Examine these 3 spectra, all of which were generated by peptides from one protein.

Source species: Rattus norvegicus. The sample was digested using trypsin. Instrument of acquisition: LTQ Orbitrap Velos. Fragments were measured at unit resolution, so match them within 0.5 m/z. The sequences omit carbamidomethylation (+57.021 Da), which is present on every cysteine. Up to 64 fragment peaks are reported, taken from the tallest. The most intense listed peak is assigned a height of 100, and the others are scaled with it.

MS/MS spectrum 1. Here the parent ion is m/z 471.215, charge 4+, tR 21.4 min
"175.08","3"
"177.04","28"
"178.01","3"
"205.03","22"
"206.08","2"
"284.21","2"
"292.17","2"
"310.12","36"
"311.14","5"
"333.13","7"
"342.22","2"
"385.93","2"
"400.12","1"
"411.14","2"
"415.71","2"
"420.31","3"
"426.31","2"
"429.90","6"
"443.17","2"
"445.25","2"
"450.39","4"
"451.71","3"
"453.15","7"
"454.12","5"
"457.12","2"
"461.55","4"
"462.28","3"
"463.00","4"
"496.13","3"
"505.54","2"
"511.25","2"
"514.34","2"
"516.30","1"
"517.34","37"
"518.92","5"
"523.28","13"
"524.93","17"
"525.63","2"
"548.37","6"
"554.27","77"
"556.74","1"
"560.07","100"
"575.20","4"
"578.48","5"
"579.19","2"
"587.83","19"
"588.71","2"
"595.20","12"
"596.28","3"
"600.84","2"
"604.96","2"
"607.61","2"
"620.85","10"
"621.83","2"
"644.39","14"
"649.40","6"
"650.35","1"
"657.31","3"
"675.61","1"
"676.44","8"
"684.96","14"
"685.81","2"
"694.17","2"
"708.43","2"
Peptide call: GFQYVLESDHHSGDYK, confident
Fragment ions: {"177.04": "a2", "205.03": "b2", "310.12": "y2", "333.13": "b3", "496.13": "b4", "517.34": "y13+++", "523.28": "y9++", "524.93": "b14+++", "560.07": "y14+++", "587.83": "y10++", "595.20": "b5", "596.28": "b5 iso1", "644.39": "y11++", "657.31": "b11++", "684.96": "y12-H2O++", "708.43": "b6"}

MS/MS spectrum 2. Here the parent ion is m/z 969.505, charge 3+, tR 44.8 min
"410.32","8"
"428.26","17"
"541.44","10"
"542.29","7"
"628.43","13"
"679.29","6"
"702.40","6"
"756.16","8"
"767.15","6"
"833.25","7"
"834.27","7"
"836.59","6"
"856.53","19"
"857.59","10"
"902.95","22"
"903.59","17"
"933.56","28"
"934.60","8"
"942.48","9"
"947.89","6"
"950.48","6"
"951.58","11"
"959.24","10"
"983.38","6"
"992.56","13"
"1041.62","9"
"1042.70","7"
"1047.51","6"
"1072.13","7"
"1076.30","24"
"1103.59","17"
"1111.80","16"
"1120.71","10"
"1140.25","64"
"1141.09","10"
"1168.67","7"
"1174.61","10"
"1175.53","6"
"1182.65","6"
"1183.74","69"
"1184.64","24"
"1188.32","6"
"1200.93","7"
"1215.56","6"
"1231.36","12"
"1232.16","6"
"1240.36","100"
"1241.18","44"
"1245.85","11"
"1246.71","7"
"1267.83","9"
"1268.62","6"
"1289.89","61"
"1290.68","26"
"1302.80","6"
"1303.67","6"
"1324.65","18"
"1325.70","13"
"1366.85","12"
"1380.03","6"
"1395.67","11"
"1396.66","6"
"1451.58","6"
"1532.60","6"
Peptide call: SLKVLSGAWVGFEHAGFQGQQYVLER, confident
Fragment ions: {"410.32": "b4-H2O", "428.26": "b4", "541.44": "b5", "628.43": "b6", "679.29": "y5", "767.15": "y13++", "902.95": "y24+++", "933.56": "y16++", "942.48": "b9", "992.56": "y8", "1041.62": "b10", "1042.70": "b10 iso1", "1076.30": "y18++", "1103.59": "y9-NH3", "1111.80": "y19++", "1120.71": "y9", "1140.25": "y20++", "1174.61": "y21-H2O++", "1183.74": "y21++", "1231.36": "y22-H2O++", "1240.36": "y22++", "1245.85": "b23++ or b12", "1267.83": "y10", "1289.89": "y23++", "1324.65": "y11", "1325.70": "y11 iso1", "1366.85": "b25++", "1395.67": "y12", "1396.66": "y12 iso1"}

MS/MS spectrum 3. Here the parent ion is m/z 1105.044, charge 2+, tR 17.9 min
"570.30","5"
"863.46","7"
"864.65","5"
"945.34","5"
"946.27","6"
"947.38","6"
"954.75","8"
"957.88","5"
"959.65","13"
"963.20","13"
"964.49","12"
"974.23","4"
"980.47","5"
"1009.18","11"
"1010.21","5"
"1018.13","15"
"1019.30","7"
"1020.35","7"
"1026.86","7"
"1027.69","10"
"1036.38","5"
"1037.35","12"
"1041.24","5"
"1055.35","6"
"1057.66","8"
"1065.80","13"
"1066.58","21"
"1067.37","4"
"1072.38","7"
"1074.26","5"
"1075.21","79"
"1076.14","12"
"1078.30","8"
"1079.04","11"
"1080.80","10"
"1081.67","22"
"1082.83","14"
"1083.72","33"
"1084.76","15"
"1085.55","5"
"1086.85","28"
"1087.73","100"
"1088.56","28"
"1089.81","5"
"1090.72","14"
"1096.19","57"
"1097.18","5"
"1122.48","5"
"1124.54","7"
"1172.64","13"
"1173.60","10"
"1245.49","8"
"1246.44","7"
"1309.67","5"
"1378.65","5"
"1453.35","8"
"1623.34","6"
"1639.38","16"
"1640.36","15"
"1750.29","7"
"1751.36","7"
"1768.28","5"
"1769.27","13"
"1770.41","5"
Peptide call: HFREWGSHAHTFQVQSVR, confident
Fragment ions: {"863.46": "y7", "947.38": "y8-NH3", "963.20": "y16++", "964.49": "y8", "1018.13": "b17++", "1020.35": "b8-NH3", "1027.69": "y17-H2O++", "1037.35": "b8", "1096.19": "prec-H2O++", "1172.64": "y10", "1173.60": "y10 iso1", "1245.49": "b10", "1246.44": "b10 iso1", "1309.67": "y11", "1378.65": "y12-H2O"}

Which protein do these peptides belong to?
Beta-crystallin A4 (Cryba4, P56374).

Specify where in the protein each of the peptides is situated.
SLKVLSGAWVGFEHAGFQGQQYVLER (46-71), GFQYVLESDHHSGDYK (159-174), HFREWGSHAHTFQVQSVR (175-192).

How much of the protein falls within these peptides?
Coverage 31% (60/196 residues).